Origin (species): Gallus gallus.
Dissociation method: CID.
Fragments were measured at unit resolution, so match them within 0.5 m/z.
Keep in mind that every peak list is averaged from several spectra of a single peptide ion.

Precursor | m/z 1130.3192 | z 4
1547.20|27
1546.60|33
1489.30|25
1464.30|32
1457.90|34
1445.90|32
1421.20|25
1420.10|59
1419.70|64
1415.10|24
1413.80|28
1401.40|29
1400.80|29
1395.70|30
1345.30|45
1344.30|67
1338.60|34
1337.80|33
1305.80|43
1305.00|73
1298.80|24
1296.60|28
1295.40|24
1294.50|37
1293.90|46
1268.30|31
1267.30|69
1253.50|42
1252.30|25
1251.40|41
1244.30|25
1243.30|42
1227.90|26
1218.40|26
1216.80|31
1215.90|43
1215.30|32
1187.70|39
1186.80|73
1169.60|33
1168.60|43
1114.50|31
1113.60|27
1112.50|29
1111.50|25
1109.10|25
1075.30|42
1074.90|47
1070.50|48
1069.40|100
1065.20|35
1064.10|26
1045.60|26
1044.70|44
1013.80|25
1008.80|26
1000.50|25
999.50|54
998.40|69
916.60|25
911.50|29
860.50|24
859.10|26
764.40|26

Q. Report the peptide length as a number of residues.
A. 41 amino acid residues.

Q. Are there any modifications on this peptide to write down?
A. No modifications to list.

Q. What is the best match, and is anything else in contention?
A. MMACAVIFETRPALALITTIANVAMKESNMQVASFVYSHMK (prob. 0.99)

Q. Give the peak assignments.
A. y6 = 764.40, y7 +F = 911.50, y8 +S = 998.40, y9 +A = 1069.40, y10 +V = 1168.60, y11 +Q = 1296.60, y21++ = 1186.80, y22++ +I = 1243.30, y23++ +T = 1293.90, y24++ +T = 1344.30, y25++ +I = 1400.80, y36+++ = 1337.80, b11 = 1253.50, b17++ = 916.60, b27++ = 1445.90, b28++ +S = 1489.30, b29++ +N = 1546.60, y8 13C = 999.50, y9 13C = 1070.50, y10 13C = 1169.60

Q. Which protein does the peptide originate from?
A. Vitellogenin-2 (VTG2, P02845), residues 552 to 592.